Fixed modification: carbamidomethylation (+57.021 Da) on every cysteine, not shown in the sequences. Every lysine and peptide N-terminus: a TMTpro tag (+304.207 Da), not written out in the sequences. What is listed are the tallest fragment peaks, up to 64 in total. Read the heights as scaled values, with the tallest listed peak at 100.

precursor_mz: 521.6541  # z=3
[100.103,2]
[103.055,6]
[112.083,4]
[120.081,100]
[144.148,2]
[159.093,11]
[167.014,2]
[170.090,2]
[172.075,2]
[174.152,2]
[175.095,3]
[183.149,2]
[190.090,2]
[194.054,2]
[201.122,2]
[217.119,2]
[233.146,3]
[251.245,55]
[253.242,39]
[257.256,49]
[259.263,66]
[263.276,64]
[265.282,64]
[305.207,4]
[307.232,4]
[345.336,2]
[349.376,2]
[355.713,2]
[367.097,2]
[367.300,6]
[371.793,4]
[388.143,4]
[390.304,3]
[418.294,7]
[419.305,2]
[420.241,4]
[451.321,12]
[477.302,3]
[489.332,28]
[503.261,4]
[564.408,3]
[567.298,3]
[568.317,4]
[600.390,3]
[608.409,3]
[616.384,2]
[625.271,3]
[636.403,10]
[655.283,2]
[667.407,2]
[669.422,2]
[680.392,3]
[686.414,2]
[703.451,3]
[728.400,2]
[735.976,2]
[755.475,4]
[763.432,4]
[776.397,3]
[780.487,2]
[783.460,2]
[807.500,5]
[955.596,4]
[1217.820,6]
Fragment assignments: y1 (451.32), y2 (564.41), y4 (780.49), b1 (418.29), b2 (489.33), b3 (636.40), b4 (783.46), a1 (390.30), a3 (608.41), a4 (755.48), imm(F) (120.08)
Possible sequences:
#1 IAFFSELK (confidence 0.98)
PTMs: only the fixed ones | Elemental formula: C63[13C]14H121N11[15N]4O18 | Intensity explained: 27% | Bonds covered: 6 of 7 | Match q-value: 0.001 | Measured neutral mass: 1561.940 Da

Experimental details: The sample is from Cricetulus griseus. Proteins were proteolysed with trypsin. Instrument of acquisition: timsTOF Pro.